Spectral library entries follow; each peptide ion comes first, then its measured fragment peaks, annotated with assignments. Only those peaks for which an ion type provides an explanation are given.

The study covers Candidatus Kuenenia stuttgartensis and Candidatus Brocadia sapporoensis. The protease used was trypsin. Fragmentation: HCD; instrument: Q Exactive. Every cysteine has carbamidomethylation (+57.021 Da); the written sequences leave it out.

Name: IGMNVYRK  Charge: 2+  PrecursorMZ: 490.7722
<peaks>
72.08/17.2 (imm V)
84.08/25.3 (imm K-NH3)
86.10/100.0 (imm L/I)
87.06/5.0 (imm N)
104.05/18.9 (imm M)
112.09/2.7 (imm R-NH3)
129.10/29.5 (y1-H2O)
130.09/7.4 (y1-NH3)
136.08/15.5 (imm Y)
143.12/11.7 (a2)
147.11/11.4 (y1)
171.11/7.1 (b2)
303.11/2.3 (int GMN)
434.23/4.3 (y7^2)
466.28/5.0 (y3)
565.35/3.9 (y4)
679.39/7.8 (y5)
810.43/2.8 (y6)
867.45/10.9 (y7)
</peaks>
ID confidence: confident

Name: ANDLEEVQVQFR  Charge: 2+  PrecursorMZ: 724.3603
<peaks>
120.08/3.4 (imm F)
158.09/9.2 (a2)
169.06/12.1 (b2-NH3)
175.12/20.5 (y1)
186.09/37.5 (b2)
201.12/16.9 (int DL-CO)
202.08/3.5 (int ND-CO)
215.14/4.9 (int LE-CO)
228.13/8.0 (int VQ)
229.12/11.0 (int DL)
230.08/21.1 (int ND)
241.08/3.7 (int EE-H2O)
243.13/7.4 (int LE)
259.09/8.8 (int EE)
283.10/7.3 (b3-H2O)
284.09/19.3 (b3-NH3)
301.11/100.0 (b3)
305.16/4.5 (y2-NH3)
322.19/16.1 (y2)
339.17/5.7 (int EVQ-H2O)
340.15/4.3 (int DLE-H2O)
343.16/5.3 (int NDL)
357.18/4.4 (int EVQ)
358.16/7.9 (int DLE)
372.18/5.6 (int LEE)
386.20/7.2 (a4)
397.17/7.6 (b4-NH3)
414.20/3.4 (b4)
432.23/2.6 (y3-H2O)
433.22/6.1 (y3-NH3)
450.24/21.1 (y3)
487.20/4.0 (int DLEE)
515.25/3.1 (a5)
526.21/2.4 (b5-NH3)
543.24/2.8 (b5)
549.31/22.2 (y4)
660.35/5.4 (y5-NH3)
677.37/46.4 (y5)
776.44/44.9 (y6)
887.47/4.5 (y7-H2O)
905.48/52.9 (y7)
1016.51/11.9 (y8-H2O)
1034.52/67.5 (y8)
1147.61/18.3 (y9)
1262.64/18.0 (y10)
</peaks>
ID confidence: confident

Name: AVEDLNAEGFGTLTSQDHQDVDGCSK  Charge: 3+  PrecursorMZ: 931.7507
<peaks>
201.12/16.3 (int VE-CO)
227.07/15.3 (int ED-H2O)
228.14/13.9 (int LN)
229.12/18.9 (int VE)
234.15/35.3 (y2)
245.08/38.8 (int ED)
300.16/24.6 (b3)
315.13/10.1 (int NAE)
340.15/16.8 (int EDL-H2O)
343.16/11.4 (int DLN)
344.15/18.0 (int VED)
358.16/14.8 (int EDL)
394.18/14.1 (y3)
414.20/11.0 (int DLNA)
415.18/51.2 (b4)
451.20/100.0 (y4)
500.28/13.7 (a5)
528.27/10.3 (b5)
566.23/45.4 (y5)
625.29/8.8 (b6-NH3)
665.30/31.3 (y6)
713.36/10.1 (b7)
738.81/16.5 (y13^2)
780.32/28.3 (y7)
795.35/16.0 (y14^2)
845.87/10.6 (y15^2)
865.38/8.9 (y16-H2O^2)
874.38/33.4 (y16^2)
891.36/12.6 (y8-NH3)
908.38/21.4 (y8)
947.92/15.8 (y17^2)
967.42/9.7 (y18-H2O^2)
976.43/37.4 (y18^2)
1031.95/13.1 (y19-H2O^2)
1040.95/12.6 (y19^2)
1045.44/42.2 (y9)
1076.47/13.1 (y20^2)
1133.49/9.0 (y21^2)
1160.47/24.7 (y10)
1271.50/11.1 (y11-NH3)
1288.53/12.3 (y11)
1375.56/36.2 (y12)
1476.61/43.0 (y13)
1589.69/16.2 (y14)
1747.76/15.5 (y16)
</peaks>
ID confidence: confident

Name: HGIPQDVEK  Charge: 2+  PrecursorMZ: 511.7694
<peaks>
72.08/53.3 (imm V)
84.05/10.9 (imm E-H2O)
84.08/63.8 (imm K-NH3)
86.10/44.9 (imm L/I)
88.04/9.5 (imm D)
101.07/12.2 (imm Q)
102.06/15.4 (imm E)
110.07/100.0 (imm H)
129.10/80.9 (y1-H2O)
130.09/38.2 (y1-NH3)
147.11/55.9 (y1)
167.09/10.4 (a2)
195.09/52.9 (b2)
226.12/13.8 (int PQ)
258.15/16.0 (y2-H2O)
276.16/12.5 (y2)
290.16/32.1 (b3-H2O)
308.17/39.3 (b3)
341.15/16.6 (int PQD)
375.22/10.3 (y3)
440.21/7.7 (int PQDV)
648.31/17.7 (b6)
715.37/31.7 (y6)
</peaks>
ID confidence: confident

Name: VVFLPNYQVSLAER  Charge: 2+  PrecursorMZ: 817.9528
<peaks>
120.08/17.0 (imm F)
136.08/9.0 (imm Y)
158.09/2.4 (y1-NH3)
171.15/7.8 (a2)
175.12/9.4 (y1)
183.15/2.2 (int LP-CO)
199.15/17.9 (b2)
201.12/3.2 (int SL)
211.14/2.6 (int LP)
212.10/4.1 (int PN)
346.21/9.5 (b3)
474.26/100.0 (y8-H2O^2)
575.32/2.6 (y5)
674.39/2.4 (y6)
802.44/2.6 (y7)
965.51/2.2 (y8)
1079.55/2.3 (y9)
1176.61/21.2 (y10)
</peaks>
ID confidence: confident

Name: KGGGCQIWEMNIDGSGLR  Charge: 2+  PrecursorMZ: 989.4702
<peaks>
158.09/7.0 (y1-NH3)
159.09/11.7 (imm W)
175.12/42.3 (y1)
242.15/9.7 (int QI)
275.08/7.2 (int GGC)
288.20/5.9 (y2)
289.10/6.4 (int CQ)
332.10/5.3 (int GGGC)
460.20/7.7 (b5)
489.28/100.0 (y5)
571.23/15.0 (b6-NH3)
588.26/14.6 (b6)
604.31/14.2 (y6)
673.35/20.7 (a7)
701.34/28.1 (b7)
717.39/7.6 (y7)
814.40/6.5 (y8-NH3)
831.44/23.1 (y8)
887.43/9.3 (b8)
962.48/42.8 (y9)
980.97/9.6 (parent-NH3^2)
1016.46/13.4 (b9)
1073.49/7.9 (y10-H2O)
1091.52/38.1 (y10)
1260.58/7.6 (y11-NH3)
1261.54/8.2 (b11)
1277.60/84.4 (y11)
1390.69/21.2 (y12)
1489.66/6.7 (b13)
1849.81/6.7 (y17)
1850.82/9.0 (y17 iso1)
</peaks>
ID confidence: confident